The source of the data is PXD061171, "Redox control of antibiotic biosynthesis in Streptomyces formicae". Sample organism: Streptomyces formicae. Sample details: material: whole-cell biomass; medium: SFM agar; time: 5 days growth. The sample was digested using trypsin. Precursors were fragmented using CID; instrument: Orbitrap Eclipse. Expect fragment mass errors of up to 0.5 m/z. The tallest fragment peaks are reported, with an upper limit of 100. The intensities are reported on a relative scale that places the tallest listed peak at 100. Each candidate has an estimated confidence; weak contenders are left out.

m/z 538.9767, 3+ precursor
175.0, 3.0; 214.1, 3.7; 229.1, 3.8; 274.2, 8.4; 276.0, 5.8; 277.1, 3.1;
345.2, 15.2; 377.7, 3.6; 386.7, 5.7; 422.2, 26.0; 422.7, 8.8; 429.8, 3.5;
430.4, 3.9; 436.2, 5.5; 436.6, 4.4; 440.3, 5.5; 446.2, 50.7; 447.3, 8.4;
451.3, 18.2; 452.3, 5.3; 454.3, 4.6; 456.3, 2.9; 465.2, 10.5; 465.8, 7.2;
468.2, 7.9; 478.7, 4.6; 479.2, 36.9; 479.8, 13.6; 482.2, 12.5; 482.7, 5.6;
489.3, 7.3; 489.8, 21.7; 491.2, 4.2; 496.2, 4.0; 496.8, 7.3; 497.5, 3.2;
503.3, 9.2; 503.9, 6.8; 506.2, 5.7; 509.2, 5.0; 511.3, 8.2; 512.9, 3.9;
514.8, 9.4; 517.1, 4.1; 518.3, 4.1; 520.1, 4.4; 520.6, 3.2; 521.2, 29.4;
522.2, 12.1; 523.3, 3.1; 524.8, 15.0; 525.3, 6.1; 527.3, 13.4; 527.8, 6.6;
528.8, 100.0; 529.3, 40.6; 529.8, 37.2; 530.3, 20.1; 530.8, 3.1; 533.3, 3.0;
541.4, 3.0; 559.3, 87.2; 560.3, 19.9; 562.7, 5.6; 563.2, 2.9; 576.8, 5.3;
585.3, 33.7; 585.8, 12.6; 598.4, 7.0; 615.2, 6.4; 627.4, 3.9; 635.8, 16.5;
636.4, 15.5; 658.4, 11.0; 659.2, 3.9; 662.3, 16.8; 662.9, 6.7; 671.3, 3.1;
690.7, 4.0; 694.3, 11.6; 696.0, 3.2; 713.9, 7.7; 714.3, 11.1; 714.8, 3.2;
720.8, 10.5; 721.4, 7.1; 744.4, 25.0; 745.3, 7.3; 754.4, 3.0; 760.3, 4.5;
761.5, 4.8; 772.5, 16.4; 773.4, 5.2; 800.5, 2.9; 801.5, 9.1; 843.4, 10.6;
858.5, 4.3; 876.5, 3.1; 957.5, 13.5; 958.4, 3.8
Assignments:
| m/z | ion |
|---|---|
| 528.8 | b(6)++ |
| 559.3 | y(5) |
| 446.2 | y(4) |
| 479.2 | b(5)++ |
| 585.3 | b(7)++ |
| 744.4 | b(3) |
| 560.3 | y(5) isotope |
| 662.3 | b(9)-H2O++ |
| 635.8 | b(8)++ |
| 772.5 | y(7) |
| 345.2 | y(3) |
| 957.5 | b(5) |
| 658.4 | y(6) |
| 843.4 | b(4) |
| 720.8 | b(10)++ |
| 274.2 | y(2) |
| 447.3 | y(4) isotope |
| 468.2 | b(1) |
| 745.3 | b(3) isotope |
| 615.2 | b(2) |
| 386.7 | y(7)++ |
| 440.3 | a(1) |
| 773.4 | y(7) isotope |
| 659.2 | y(6) isotope |
| 958.4 | b(5) isotope |
| 175.0 | y(1) |
Leading candidate: [+304.2071]-YFEVNVLTAVR (99%)
Cleavages seen: 10 of 10
Neutral mass: 1613.908 Da